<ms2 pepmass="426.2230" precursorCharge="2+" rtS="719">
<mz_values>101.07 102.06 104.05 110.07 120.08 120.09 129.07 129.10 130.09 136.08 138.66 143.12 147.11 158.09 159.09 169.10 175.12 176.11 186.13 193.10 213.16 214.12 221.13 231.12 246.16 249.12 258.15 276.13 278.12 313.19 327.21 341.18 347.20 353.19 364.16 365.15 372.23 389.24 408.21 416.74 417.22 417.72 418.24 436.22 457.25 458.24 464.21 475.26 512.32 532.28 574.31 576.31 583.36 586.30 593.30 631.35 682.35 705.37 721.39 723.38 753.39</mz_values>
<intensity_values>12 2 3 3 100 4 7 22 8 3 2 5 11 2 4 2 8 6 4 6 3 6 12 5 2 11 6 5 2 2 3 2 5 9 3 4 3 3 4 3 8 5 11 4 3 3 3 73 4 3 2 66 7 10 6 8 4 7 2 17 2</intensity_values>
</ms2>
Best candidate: GAFTGATAR
Match confidence: firm, 99%
Modifications: none; Chemical formula: C36H58N12O12; Theoretical neutral mass: 850.4297 Da; Precursor mass error: +2.0 ppm; Matched intensity: 66%; Bonds covered: 7 of 8
Fragment annotation:
a2: 101.07
imm(F): 120.08
b2: 129.07
y1-NH3: 158.09
y1: 175.12
internal-FT-CO: 221.13
internal-FT-H2O: 231.12
y2: 246.16
internal-FT: 249.12
b3: 276.13
y3: 347.20
y7-H2O 2+: 353.19
p-H2O 2+: 417.22
y4: 418.24
y5-H2O: 457.25
y5-NH3: 458.24
y5: 475.26
y6: 576.31
y7-H2O: 705.37
y7: 723.38

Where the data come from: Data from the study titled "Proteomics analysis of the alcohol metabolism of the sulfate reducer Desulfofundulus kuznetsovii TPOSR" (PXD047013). The origin of the sample is Desulfofundulus sp. TPOSR. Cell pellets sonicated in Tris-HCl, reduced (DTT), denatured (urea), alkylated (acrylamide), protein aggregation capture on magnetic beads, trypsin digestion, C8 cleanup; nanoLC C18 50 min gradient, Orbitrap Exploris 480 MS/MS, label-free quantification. The digest was prepared with trypsin. Which instrument and fragmentation? Orbitrap Exploris 480 and HCD.